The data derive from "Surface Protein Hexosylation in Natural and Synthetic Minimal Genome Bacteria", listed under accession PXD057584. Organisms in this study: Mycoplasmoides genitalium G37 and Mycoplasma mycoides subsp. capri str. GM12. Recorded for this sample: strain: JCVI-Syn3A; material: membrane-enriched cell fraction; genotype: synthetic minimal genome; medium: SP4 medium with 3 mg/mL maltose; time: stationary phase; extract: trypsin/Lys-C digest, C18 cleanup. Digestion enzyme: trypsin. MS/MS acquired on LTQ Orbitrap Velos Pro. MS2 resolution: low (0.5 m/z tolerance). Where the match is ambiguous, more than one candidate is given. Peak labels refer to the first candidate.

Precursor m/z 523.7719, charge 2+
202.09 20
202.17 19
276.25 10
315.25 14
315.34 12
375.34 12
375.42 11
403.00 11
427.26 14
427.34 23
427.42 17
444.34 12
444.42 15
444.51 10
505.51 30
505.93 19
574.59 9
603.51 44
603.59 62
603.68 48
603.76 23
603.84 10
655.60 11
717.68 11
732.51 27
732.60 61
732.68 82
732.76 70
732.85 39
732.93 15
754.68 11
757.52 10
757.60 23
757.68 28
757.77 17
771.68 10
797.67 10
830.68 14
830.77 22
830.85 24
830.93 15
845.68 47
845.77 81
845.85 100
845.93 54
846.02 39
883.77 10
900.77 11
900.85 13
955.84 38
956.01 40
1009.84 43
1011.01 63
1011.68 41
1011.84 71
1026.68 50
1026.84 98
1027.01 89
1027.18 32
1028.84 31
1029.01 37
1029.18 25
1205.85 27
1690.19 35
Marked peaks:
276.25 → y2
375.34 → y3
603.59 → y5
732.68 → y6
845.85 → y7
202.17 → b2
315.25 → b3
444.42 → b4
771.68 → b7
900.85 → b8
427.34 → b4-NH3
655.60 → b6-NH3
754.68 → b7-NH3
883.77 → b8-NH3
Best match: SNLEEVVEK, 90%
Modified residues: none; Precursor mass error: +0.1 ppm; Share of listed intensity explained: 19%; Bonds covered: 6 of 8; Protein: Peptide chain release factor 1 (prfA, Q6MU89); Precursor neutral mass: 1045.529 Da; Stretches of unproven order: S1-N2, E5-V6